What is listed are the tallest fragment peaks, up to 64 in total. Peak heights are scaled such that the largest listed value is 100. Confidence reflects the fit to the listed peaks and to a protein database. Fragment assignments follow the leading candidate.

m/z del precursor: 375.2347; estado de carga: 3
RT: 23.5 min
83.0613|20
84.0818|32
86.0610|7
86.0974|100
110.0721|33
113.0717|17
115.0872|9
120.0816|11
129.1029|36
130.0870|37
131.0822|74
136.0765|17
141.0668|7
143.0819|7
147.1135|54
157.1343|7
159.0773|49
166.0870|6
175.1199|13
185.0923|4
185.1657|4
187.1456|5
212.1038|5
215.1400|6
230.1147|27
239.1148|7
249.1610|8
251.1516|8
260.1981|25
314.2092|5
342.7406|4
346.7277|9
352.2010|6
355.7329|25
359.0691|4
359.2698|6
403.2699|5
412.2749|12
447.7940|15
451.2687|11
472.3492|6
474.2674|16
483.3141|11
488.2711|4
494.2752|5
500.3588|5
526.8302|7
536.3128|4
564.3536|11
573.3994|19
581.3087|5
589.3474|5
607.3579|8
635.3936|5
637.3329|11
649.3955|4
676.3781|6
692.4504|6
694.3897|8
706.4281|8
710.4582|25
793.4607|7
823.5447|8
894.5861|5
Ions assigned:
147.1135: y1
260.1981: y2
359.2698: y3
472.3492: y4
573.3994: y5
710.4582: y6
355.7329: y6 2+
823.5447: y7
412.2749: y7 2+
894.5861: y8
447.7940: y8 2+
483.3141: y9 2+
526.8302: y10 2+
159.0773: b2
230.1147: b3
129.1029: y1-H2O
130.0870: y1-NH3
692.4504: y6-H2O
346.7277: y6-H2O 2+
403.2699: y7-H2O 2+
141.0668: b2-H2O
212.1038: b3-H2O
131.0822: a2
115.0872: int AA-CO
143.0819: int AA
187.1456: int TL-CO
215.1400: int TL
239.1148: int HT
251.1516: int LH
314.2092: int TLV
352.2010: int LHT
451.2687: int HTLV
84.0818: imm(K-NH3)
86.0974: imm(L/I)
110.0721: imm(H)
Suggested sequence: ASAALHTLVLK, 0.99
PTMs: none | Elemental formula: C51H90N14O14 | Calculated mass: 1122.6761 Da | Mass error: +5.5 ppm | Intensity explained: 75% | Bonds covered: 10 of 10 | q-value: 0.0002 | Organism: Equus caballus | Observed mass: 1122.682 Da | Order not fixed by the main ion series: none

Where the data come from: Organism: Equus caballus. Recorded for this sample: material: airway mucus from bronchoalveolar lavage fluid; extract: Alcian Blue precipitated mucus pellet, FASP tryptic digest. Proteins were subjected to digestion with trypsin. Recorded with HCD fragmentation (instrument: Q Exactive HF).